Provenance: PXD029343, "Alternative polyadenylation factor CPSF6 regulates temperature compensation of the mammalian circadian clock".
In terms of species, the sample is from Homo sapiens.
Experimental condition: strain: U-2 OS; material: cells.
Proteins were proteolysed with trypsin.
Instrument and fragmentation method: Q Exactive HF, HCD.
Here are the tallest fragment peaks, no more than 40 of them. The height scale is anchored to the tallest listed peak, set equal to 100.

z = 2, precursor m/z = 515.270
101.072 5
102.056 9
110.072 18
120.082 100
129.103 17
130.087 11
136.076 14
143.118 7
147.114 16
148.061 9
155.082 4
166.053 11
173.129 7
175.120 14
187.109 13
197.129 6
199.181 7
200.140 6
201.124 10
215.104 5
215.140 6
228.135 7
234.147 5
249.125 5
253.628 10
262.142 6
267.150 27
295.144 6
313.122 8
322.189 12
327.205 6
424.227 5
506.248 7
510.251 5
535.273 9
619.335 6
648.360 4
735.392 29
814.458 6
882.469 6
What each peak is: 120.082 imm. F | 129.103 y1-H2O | 130.087 y1-NH3 | 147.114 y1 | 173.129 int SL-CO | 187.109 int SV | 201.124 int SL | 215.104 int VD | 262.142 y2 | 267.150 a2 | 295.144 b2 | 535.273 y5 | 648.360 y6 | 735.392 y7 | 882.469 y8
Matches:
1) FFSLSSVDK (0.99)
PTMs: none
Formula: C48H72N10O15
Calculated mass: 1028.5179 Da
Intensity explained: 57%
Bonds covered: 6 of 8
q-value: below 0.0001
Protein's organism: Homo sapiens
Residues the ladder does not order: S5-V7